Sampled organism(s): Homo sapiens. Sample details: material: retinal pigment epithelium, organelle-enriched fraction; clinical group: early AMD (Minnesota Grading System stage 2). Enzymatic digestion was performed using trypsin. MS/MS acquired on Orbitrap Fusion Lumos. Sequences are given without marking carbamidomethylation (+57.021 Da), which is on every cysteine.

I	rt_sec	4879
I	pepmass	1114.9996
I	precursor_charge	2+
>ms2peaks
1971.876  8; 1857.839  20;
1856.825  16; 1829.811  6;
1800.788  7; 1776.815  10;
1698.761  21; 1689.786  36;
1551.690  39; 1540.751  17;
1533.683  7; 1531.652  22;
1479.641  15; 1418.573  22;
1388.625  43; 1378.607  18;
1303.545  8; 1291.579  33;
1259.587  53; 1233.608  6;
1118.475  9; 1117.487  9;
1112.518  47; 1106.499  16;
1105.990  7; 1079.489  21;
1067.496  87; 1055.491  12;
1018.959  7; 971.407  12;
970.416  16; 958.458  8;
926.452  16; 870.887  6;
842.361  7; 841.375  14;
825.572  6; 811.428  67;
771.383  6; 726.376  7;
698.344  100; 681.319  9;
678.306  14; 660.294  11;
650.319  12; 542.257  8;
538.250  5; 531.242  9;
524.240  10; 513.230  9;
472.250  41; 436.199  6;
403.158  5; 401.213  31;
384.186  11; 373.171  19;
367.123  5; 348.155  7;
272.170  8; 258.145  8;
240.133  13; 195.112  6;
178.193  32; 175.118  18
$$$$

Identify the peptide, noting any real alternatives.
KEDGTFYEFGEDIPEAPER, 0.99

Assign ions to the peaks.
ion	m/z
y1	175.118
y3	401.213
y4	472.250
y6	698.344
y7	811.428
y8	926.452
y9	1055.491
y10	1112.518
y11	1259.587
y12	1388.625
y13	1551.690
y14	1698.761
y16	1856.825
y17	1971.876
b2	258.145
b3	373.171
b5	531.242
b6	678.306
b7	841.375
b8	970.416
b9	1117.487
b11	1303.545
b12	1418.573
b13	1531.652
y3-17	384.186
y6-17	681.319
y13-18	1533.683
b2-18	240.133
b5-18	513.230
b6-18	660.294
precursor-18^2	1105.990
precursor-18^2 M+1	1106.499
y16 M+1	1857.839